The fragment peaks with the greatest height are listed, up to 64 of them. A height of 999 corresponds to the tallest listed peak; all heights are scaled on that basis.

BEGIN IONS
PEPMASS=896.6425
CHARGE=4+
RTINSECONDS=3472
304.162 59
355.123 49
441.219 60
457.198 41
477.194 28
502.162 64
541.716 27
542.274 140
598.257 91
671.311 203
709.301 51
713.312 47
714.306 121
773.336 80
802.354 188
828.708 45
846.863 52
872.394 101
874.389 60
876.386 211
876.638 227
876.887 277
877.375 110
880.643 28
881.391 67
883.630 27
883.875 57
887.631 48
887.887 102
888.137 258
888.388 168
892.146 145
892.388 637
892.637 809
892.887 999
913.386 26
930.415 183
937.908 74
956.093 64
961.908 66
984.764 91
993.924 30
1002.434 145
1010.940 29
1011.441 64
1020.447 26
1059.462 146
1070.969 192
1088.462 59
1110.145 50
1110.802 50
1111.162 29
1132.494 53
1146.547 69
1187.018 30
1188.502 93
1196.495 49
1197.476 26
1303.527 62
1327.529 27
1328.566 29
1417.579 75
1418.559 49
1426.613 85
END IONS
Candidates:
  QQDM[Oxidation]ISHDELMVHEETVKNDEEQMETHER	0.98
Mods: oxidation on M4
Molecular formula: C144H227N43O58S3
Monoisotopic mass: 3582.5297 Da
Precursor error: +3.1 ppm
Matched intensity: 71%
Bonds covered: 16 of 28
Species: Homo sapiens
Observed mass: 3582.541 Da
Stretches of unproven order: Q1-I5, S6-E9, L10-V12, E15-V17, E28-R29
Ion assignments: 304.162 = y_2+, 355.123 = b_3-NH3+, 441.219 = y_3+, 457.198 = y_7-NH3++, 477.194 = b_8-H2O++, 502.162 = b_4-NH3+, 541.716 = b_9-H2O++, 542.274 = y_4+, 598.257 = b_10-H2O++, 671.311 = y_5+, 713.312 = b_12-H2O++, 714.306 = y_17+++, 773.336 = y_12++, 802.354 = y_6+, 828.708 = y_20+++, 846.863 = b_14-NH3++, 880.643 = prec-CH4SO++++, 892.146 = prec-H2O++++, 892.388 = prec-NH3++++, 892.637 = prec-NH3++++ isotope, 892.887 = prec-NH3++++ 2nd isotope, 913.386 = y_7-NH3+, 930.415 = y_7+, 937.908 = y_15++, 961.908 = b_16-NH3++, 984.764 = y_24+++, 993.924 = y_16-NH3++, 1002.434 = y_16++, 1010.940 = b_17-H2O++, 1011.441 = b_17-NH3++, 1059.462 = y_8+, 1070.969 = y_17++, 1132.494 = b_19-NH3++, 1188.502 = y_9+, 1196.495 = b_10-NH3+, 1303.527 = y_10+, 1327.529 = b_11-NH3+, 1417.579 = y_11+, 1426.613 = b_12-NH3+

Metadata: The biological source of the sample is Homo sapiens. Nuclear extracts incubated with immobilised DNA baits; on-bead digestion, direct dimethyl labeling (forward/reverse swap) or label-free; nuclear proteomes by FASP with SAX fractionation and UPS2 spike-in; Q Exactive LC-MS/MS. Protein digestion was performed with trypsin. How were the ions fragmented? By HCD.